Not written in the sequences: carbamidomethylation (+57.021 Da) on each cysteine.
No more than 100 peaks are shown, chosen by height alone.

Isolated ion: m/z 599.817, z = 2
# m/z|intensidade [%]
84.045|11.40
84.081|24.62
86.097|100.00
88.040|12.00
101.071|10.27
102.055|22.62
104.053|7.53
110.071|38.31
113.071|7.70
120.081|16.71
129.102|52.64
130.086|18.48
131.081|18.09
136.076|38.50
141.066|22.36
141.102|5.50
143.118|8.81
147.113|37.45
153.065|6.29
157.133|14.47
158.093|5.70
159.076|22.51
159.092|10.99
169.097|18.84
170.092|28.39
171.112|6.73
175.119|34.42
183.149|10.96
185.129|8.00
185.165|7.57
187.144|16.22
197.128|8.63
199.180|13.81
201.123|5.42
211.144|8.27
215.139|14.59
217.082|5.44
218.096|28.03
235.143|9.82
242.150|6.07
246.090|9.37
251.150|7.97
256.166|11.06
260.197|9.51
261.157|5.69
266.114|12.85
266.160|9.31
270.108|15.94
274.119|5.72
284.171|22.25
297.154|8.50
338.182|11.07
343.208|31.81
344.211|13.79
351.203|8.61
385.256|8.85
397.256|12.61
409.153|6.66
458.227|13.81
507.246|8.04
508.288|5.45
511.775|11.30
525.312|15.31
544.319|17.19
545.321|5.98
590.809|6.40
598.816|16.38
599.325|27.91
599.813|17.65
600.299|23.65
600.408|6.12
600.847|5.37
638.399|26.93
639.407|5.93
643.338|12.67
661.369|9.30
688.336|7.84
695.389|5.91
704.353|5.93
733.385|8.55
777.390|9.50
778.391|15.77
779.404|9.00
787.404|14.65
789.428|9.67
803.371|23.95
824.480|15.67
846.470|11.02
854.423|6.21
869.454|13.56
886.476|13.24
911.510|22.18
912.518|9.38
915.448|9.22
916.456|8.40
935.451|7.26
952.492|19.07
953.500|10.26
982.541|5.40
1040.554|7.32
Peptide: GTESWIQLHK
Probability correct: 99%
Could also be: nothing close
Modifications: none; Theoretical neutral mass: 1197.6142 Da; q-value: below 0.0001; Precursor neutral mass: 1197.619 Da; Residues the ladder does not order: G1-T2
Annotated peaks: y1 = 147.113; y2 = 284.171; y3 = 397.256; y4 = 525.312; y5 = 638.399; y6 = 824.480; y7 = 911.510; y8 = 1040.554; b2 = 159.076; b8 = 915.448; y1-H2O = 129.102; y1-NH3 = 130.086; y2-H2O = 266.160; y4-NH3 = 508.288; y8-H2O²⁺ = 511.775; b2-H2O = 141.066; b3-H2O = 270.108; a2 = 131.081; precursor-H2O²⁺ = 590.809; precursor²⁺ = 599.813; immonium E-H2O = 84.045; immonium K-NH3 = 84.081; immonium L/I = 86.097; immonium Q = 101.071; immonium E = 102.055; immonium H = 110.071; immonium W = 159.092; y5 M+1 = 639.407; y7 M+1 = 912.518; b8 M+1 = 916.456

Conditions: The sample is from Nasonia vitripennis. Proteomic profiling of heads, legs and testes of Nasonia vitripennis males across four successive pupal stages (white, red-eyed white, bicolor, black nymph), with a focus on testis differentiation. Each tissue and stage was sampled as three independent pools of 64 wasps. The proteins had been digested by trypsin. The mass spectrometer used for acquisition was Q Exactive HF.